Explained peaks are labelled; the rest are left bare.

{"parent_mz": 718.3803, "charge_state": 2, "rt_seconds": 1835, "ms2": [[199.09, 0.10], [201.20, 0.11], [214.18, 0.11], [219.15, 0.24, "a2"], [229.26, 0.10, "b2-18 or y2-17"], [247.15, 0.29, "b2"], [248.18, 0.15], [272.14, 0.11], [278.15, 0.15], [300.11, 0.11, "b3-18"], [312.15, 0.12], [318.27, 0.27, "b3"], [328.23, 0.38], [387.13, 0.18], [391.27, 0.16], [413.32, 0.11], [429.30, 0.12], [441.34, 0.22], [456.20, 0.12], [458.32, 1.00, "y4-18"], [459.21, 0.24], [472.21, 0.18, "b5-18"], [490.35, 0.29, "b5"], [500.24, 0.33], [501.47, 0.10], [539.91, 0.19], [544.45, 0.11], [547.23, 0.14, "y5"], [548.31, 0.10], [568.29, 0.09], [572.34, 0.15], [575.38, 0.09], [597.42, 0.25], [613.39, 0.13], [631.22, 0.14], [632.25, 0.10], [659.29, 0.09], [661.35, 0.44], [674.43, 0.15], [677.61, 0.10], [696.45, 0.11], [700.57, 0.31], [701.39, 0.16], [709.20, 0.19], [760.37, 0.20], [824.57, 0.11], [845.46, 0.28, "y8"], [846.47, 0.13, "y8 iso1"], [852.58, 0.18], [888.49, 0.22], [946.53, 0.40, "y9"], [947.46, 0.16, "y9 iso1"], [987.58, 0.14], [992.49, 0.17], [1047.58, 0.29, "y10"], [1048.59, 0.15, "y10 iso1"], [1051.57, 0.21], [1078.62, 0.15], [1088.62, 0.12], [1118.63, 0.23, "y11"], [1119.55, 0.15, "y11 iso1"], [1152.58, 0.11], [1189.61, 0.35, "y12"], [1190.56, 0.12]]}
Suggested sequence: VFAATTQGLAETAR
Chance of being right: 0.99
Lower-ranked matches: -
Mods: none
Chemical formula: C62H102N18O21
Calculated mass: 1434.7467 Da
Backbone bonds with an ion: 6 of 13
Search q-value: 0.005
Observed mass: 1434.746 Da
Order taken from the database: V1-F2, Q7-L9, A10-R14

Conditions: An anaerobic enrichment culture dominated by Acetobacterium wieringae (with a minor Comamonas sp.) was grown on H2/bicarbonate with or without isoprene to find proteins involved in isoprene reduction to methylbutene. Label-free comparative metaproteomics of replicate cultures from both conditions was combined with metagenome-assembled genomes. Recorded for this sample: organism: enrichment culture (Acetobacterium wieringae and Comamonas sp.); material: cells; medium: H2/bicarbonate minimal medium; treatment: isoprene; time: 10 days. The proteins were cleaved with trypsin. MS2 spectra: HCD, acquired on Orbitrap Fusion Lumos. The fragment scans are low resolution (about ±0.5 m/z).